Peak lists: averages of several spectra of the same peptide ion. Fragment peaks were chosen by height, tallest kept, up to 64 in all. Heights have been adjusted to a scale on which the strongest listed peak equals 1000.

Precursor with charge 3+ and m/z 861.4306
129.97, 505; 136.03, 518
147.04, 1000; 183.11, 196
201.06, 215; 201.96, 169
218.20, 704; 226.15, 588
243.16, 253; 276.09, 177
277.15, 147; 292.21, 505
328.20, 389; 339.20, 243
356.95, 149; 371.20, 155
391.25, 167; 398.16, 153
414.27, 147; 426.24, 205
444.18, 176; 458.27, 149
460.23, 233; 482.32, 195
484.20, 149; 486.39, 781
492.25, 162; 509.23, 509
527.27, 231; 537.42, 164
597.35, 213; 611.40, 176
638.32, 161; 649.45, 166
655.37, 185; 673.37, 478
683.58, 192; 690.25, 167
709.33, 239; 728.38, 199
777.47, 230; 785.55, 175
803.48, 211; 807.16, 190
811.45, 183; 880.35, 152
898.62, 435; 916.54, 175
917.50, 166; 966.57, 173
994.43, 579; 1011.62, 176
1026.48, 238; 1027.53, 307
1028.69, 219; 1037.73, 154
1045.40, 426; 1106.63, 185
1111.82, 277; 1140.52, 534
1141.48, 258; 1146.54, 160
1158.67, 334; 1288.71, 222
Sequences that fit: {"ELNSTQPFQLLETSPQFIYQAQ": "secure"}
PTMs: none
Chemical formula: C117H176N28O38
Calculated monoisotopic mass: 2581.2700 Da
Cleavages seen: 9 of 21
Species: Escherichia coli
Stretches of unproven order: E1-L2, N3-S4, T5-Q6, P7-Q9, L11-S14, P15-I18, Y19-Q20
Assignments: {"immonium Y": 136.03, "y1": 147.04, "y2-NH3": 201.06, "y2": 218.20, "b2": 243.16, "y3-H2O": 328.20, "b3-H2O": 339.20, "b4-H2O": 426.24, "b4": 444.18, "y4-NH3": 492.25, "y4": 509.23, "b5-H2O": 527.27, "b6-H2O": 655.37, "b6": 673.37, "y7-NH3": 880.35, "b16-H2O 2+": 898.62, "y8": 994.43, "b9-H2O": 1027.53, "b9-H2O M+1": 1028.69, "b18 2+": 1037.73, "b9": 1045.40, "b10-H2O": 1140.52, "b10-H2O M+1": 1141.48, "b10": 1158.67}

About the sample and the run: Material from Escherichia coli was analysed. Fragmentation type: HCD. Fragment masses are of low resolution, good to about 0.5 m/z.